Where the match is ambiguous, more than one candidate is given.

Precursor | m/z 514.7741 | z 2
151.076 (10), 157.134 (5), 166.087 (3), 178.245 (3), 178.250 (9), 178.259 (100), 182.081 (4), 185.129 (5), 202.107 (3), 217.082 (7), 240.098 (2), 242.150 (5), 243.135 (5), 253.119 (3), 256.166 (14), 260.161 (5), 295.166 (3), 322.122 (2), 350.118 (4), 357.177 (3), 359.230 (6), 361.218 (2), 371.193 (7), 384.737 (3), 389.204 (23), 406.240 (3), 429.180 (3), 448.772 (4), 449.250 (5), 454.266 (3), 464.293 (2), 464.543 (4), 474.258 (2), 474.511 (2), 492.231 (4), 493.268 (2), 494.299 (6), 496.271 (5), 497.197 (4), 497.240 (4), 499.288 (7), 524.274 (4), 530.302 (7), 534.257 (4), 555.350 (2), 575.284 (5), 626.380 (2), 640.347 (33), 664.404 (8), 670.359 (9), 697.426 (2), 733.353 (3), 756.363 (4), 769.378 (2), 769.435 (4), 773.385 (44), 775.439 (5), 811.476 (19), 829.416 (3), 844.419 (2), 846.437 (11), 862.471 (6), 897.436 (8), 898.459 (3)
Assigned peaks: 157.13 a2 | 185.13 b2 | 242.15 y2-18 | 243.14 y2-17 | 256.17 b3 | 260.16 y2 | 371.19 y3-18 | 389.20 y3 | 454.27 b5 | 575.28 y4 | 640.35 b6 | 756.36 y6-17 | 773.39 y6 | 844.42 y7
Assignment: ALAPTWEQL [confident]
Monoisotopic mass: 1027.5338 Da; Protein's organism: Homo sapiens; Neutral mass: 1027.534 Da; Residues whose order the peaks leave open: A1-L2, P4-T5, Q8-L9
Probable second peptide in the scan: SEFGLKISF (2+, m/z 514.28): 166.09 y1 | 217.08 b2 | 253.12 y2 | 494.30 y4 | 534.26 b5 | 664.40 y6 | 775.44 b7 | 811.48 y7 | 862.47 b8

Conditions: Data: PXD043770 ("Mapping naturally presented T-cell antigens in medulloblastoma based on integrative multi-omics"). This sample is of Homo sapiens origin. Conditions of this sample: material: brain tumor tissue; clinical group: medulloblastoma; extract: HLA class I immunoprecipitation (W6/32). No enzymatic digestion preceded the measurement of these peptides. Setup: Orbitrap Fusion Lumos, CID.